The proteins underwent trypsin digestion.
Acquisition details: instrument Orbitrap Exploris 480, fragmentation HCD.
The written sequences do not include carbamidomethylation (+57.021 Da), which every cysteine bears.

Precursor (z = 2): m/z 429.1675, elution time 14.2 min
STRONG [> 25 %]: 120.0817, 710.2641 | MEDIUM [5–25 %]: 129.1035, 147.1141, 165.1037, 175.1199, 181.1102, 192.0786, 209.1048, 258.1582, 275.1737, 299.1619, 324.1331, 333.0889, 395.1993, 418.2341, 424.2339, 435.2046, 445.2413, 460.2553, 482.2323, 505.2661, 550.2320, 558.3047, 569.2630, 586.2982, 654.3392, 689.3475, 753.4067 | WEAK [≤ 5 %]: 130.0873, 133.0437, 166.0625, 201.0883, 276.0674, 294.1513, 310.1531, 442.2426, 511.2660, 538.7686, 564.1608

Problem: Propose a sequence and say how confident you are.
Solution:
- FCDCGAK, confident, 99%

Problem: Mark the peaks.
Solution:
imm(F)	120.08
y6	710.26
y5	550.23
y4	435.20
y1-H2O	129.10
y1	147.11
y3	275.17
internal DCG	333.09
internal CD	276.07
y1-NH3	130.09
imm(C(cam))	133.04